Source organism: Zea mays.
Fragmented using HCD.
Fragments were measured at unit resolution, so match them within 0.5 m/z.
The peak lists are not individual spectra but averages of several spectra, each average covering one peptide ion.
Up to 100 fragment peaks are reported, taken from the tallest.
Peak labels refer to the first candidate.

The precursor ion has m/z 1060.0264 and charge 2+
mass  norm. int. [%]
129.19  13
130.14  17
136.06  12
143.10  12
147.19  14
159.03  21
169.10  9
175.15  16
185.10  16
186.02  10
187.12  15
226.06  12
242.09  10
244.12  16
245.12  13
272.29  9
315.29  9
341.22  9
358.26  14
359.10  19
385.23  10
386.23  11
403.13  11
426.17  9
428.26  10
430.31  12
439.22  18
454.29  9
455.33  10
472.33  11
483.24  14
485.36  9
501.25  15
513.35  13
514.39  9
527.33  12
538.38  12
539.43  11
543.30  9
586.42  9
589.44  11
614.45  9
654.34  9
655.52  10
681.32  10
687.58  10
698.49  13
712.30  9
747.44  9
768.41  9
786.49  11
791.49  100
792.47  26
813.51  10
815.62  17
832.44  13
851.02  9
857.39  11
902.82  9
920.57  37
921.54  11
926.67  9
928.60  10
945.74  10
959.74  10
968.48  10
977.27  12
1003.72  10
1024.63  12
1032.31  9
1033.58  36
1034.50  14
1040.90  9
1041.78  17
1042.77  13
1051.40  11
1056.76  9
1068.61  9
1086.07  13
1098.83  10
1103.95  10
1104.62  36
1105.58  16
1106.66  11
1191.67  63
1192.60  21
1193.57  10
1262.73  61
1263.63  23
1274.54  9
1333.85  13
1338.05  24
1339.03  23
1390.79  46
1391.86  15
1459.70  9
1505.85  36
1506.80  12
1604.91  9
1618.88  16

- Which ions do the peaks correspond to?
  136.06 → immonium Y
143.10 → b_2
159.03 → immonium W
175.15 → y_1
358.26 → a_4
386.23 → b_4
439.22 → y_3
483.24 → b_5-H2O
501.25 → b_5
538.38 → y_4
586.42 → a_6
614.45 → b_6
768.41 → b_8-H2O
786.49 → b_8
791.49 → y_7
792.47 → y_7 M+1
857.39 → b_9
920.57 → y_8
921.54 → y_8 M+1
928.60 → b_10
1024.63 → y_20++
1033.58 → y_9
1034.50 → y_9 M+1
1068.61 → b_12-H2O
1104.62 → y_10
1105.58 → y_10 M+1
1191.67 → y_11
1192.60 → y_11 M+1
1262.73 → y_12
1263.63 → y_12 M+1
1333.85 → y_13
1390.79 → y_14
1391.86 → y_14 M+1
1505.85 → y_15
1506.80 → y_15 M+1
1618.88 → y_16

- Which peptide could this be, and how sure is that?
    AAGWDLDGAASAIEPGVVYTR | 0.99